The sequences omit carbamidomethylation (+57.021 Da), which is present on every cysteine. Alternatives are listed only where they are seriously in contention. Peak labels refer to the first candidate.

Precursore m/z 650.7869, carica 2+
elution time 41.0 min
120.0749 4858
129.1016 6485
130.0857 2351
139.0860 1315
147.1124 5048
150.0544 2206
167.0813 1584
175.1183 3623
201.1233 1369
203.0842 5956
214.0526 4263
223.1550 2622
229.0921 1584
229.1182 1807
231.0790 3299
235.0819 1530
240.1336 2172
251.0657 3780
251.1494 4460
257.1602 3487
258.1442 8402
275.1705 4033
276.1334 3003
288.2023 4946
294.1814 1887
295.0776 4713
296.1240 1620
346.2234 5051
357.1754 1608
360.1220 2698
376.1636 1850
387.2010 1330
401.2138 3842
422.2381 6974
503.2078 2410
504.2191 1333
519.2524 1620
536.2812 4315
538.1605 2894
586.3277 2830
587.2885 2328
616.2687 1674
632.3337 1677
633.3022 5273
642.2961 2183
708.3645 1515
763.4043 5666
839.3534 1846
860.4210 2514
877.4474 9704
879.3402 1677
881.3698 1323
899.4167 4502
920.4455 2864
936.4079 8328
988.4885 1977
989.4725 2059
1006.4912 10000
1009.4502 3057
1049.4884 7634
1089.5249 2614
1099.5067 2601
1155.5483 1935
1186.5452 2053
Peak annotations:
- y1-H2O, 129.10
- y1-NH3, 130.09
- y1, 147.11
- b2-CH4SO, 231.08
- y2-H2O, 257.16
- y2-NH3, 258.14
- y2, 275.17
- b2, 295.08
- int(ENI), 357.18
- b3-CH4SO, 360.12
- y3, 422.24
- int(NNFQ), 504.22
- y4-NH3, 519.25
- y4, 536.28
- b4, 538.16
- y5-NH3, 633.30
- y6, 763.40
- y7-NH3, 860.42
- y7, 877.45
- y8-H2O, 988.49
- y8-NH3, 989.47
- y8, 1006.49
- y9-CH4SO, 1089.52
Proposed sequence: M[Oxidation]M[Oxidation]ENINNFQK
Assignment confidence: firm
Competing matches: none close
Theoretical neutral mass: 1299.5588 Da; Error: +0.4 ppm; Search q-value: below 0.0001; Observed mass: 1299.559 Da

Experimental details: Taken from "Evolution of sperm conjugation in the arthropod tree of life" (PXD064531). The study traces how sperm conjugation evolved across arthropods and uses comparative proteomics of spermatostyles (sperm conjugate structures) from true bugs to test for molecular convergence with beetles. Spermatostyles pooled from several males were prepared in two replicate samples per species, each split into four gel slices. Sample conditions: organism: Cuerna striata; material: spermatostyles (pooled from several males); extract: SDS-PAGE gel slice, in-gel tryptic digest; fraction: gel slice 4. The proteins underwent trypsin digestion. Instrument = Orbitrap Fusion Lumos.